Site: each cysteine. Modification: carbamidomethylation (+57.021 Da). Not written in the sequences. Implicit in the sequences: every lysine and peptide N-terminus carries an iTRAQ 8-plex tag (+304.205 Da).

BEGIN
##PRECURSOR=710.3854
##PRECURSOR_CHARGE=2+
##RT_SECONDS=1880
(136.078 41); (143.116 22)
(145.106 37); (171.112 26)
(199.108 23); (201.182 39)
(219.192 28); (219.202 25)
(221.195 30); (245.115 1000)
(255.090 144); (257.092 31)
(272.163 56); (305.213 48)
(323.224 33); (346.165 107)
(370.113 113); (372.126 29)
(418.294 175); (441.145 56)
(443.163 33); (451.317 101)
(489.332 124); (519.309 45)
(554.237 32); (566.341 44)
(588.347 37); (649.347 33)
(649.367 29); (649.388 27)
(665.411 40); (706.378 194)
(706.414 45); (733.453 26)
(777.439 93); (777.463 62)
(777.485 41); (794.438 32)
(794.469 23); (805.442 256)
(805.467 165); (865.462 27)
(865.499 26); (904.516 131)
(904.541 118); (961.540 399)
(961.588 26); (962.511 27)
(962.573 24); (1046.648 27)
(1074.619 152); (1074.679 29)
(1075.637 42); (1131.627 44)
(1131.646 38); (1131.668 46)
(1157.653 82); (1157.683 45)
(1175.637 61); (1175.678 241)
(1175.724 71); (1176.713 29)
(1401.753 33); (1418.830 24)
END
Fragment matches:
| m/z | ion |
|---|---|
| 143.116 | int GL-CO |
| 171.112 | int GL |
| 199.108 | int TP |
| 245.115 | y2 |
| 305.213 | cleaved tag |
| 346.165 | y3 |
| 418.294 | b1 |
| 489.332 | b2 |
| 649.367 | b3 |
| 706.378 | b4 |
| 805.442 | b5 |
| 904.516 | b6 |
| 961.540 | b7 |
| 1074.619 | b8 |
| 1157.653 | b9-H2O |
| 1175.678 | b9 |
Peptide call: LACGVVGLTPE
Match confidence: high, 99%
Backbone bonds with an ion: 9 of 10; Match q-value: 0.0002; Measured neutral mass: 1418.756 Da

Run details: Organism: Arachis hypogaea. Experimental condition: run type: fraction series; material: shell; extract: high-pH reversed-phase peptide fraction; itraq channels: mixed treatment conditions. Cleaved with trypsin. Instrument used: TripleTOF 5600.